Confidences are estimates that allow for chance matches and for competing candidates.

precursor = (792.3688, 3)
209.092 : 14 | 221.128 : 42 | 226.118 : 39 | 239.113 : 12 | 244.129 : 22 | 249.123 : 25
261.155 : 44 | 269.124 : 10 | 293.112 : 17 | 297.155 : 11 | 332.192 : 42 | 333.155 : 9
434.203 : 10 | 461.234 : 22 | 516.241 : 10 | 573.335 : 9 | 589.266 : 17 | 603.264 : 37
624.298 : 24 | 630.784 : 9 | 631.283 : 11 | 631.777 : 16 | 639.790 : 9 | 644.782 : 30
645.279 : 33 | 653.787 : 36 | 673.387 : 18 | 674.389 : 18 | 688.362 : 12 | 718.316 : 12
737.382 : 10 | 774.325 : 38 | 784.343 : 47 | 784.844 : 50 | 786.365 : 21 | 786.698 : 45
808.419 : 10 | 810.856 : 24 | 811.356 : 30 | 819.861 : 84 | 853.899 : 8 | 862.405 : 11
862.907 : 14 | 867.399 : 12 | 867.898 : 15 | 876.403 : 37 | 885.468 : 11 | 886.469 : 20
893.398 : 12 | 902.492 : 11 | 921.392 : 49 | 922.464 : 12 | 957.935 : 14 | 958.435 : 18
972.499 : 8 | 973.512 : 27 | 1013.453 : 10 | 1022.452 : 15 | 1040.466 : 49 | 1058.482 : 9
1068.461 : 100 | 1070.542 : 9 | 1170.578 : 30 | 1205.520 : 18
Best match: ERTEEEFFHTFNALYEANK
Est. probability: 0.98
Calculated mass: 2374.0866 Da
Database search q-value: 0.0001
Protein match: Chromosomal replication initiator protein DnaA (dnaA, A3DHZ4)
Position in protein: 219-237
Order taken from the database: E1-E4, N18-K19
Assigned peaks:
209.092 : 14 [?] | 221.128 : 42 [internal-TF-CO] | 226.118 : 39 [?] | 239.113 : 12 [internal-HT] | 244.129 : 22 [y2-NH3] | 249.123 : 25 [internal-TF]
261.155 : 44 [y2] | 269.124 : 10 [b2-NH3] | 293.112 : 17 [internal-YE] | 297.155 : 11 [?] | 332.192 : 42 [y3] | 333.155 : 9 [internal-FNA]
434.203 : 10 [internal-TFNA] | 461.234 : 22 [y4] | 516.241 : 10 [b4] | 573.335 : 9 [?] | 589.266 : 17 [?] | 603.264 : 37 [b9++]
624.298 : 24 [y5] | 630.784 : 9 [?] | 631.283 : 11 [?] | 631.777 : 16 [?] | 639.790 : 9 [?] | 644.782 : 30 [b10-H2O++]
645.279 : 33 [b5] | 653.787 : 36 [b10++] | 673.387 : 18 [?] | 674.389 : 18 [?] | 688.362 : 12 [?] | 718.316 : 12 [b11-H2O++]
737.382 : 10 [y6] | 774.325 : 38 [b6] | 784.343 : 47 [b12++] | 784.844 : 50 [b12++ iso1] | 786.365 : 21 [precursor-H2O+++] | 786.698 : 45 [precursor-NH3+++]
808.419 : 10 [y7] | 810.856 : 24 [b13-H2O++] | 811.356 : 30 [b13-NH3++] | 819.861 : 84 [b13++] | 853.899 : 8 [?] | 862.405 : 11 [?]
862.907 : 14 [?] | 867.399 : 12 [b14-H2O++] | 867.898 : 15 [b14-NH3++] | 876.403 : 37 [b14++] | 885.468 : 11 [?] | 886.469 : 20 [?]
893.398 : 12 [a7] | 902.492 : 11 [?] | 921.392 : 49 [b7] | 922.464 : 12 [y8] | 957.935 : 14 [b15++] | 958.435 : 18 [b15++ iso1]
972.499 : 8 [?] | 973.512 : 27 [?] | 1013.453 : 10 [b16-H2O++] | 1022.452 : 15 [b16++] | 1040.466 : 49 [a8] | 1058.482 : 9 [?]
1068.461 : 100 [b8] | 1070.542 : 9 [?] | 1170.578 : 30 [y10] | 1205.520 : 18 [b9]

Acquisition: Conditions of this sample: organism: SEM1b microbial consortium (Ruminiclostridium thermocellum, Coprothermobacter proteolyticus, Methanothermobacter thermautotrophicus and others); material: cells from culture; medium: spruce cellulose medium; time: 18 h. Digestion: trypsin. Measured on Q Exactive (HCD).